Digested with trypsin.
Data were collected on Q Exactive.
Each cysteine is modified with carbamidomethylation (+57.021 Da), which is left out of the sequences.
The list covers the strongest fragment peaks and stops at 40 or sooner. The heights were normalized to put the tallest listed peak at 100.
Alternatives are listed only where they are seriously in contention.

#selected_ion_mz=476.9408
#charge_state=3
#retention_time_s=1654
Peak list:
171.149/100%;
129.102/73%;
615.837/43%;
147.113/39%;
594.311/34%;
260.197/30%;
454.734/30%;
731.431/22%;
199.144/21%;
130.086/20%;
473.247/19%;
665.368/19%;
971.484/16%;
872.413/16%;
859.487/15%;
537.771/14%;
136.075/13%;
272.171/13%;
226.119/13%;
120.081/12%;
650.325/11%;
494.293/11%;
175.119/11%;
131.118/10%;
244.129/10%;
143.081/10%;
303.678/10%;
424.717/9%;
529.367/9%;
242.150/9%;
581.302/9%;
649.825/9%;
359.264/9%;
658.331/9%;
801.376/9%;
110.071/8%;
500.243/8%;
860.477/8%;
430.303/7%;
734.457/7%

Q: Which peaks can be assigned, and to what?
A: 171.149 a2, 129.102 y1-H2O, 615.837 y12 2+, 147.113 y1, 260.197 y2, 731.431 y7, 199.144 b2, 130.086 y1-NH3, 665.368 y13 2+, 859.487 y8, 494.293 y9 2+, 244.129 internal DK, 529.367 y5, 359.264 y3, 430.303 y4

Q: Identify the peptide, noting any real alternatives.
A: {"VVGADKQSDVAVLK": "99%"}

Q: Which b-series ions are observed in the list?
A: b2.

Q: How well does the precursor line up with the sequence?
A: Calculated m/z: 476.9401; error: +1.5 ppm.

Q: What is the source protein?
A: Probable periplasmic serine endoprotease DegP-like (WL73_10640, A0A105IQ07, Burkholderia ubonensis), residues 164 to 177; number of other genes with the same peptide: 10.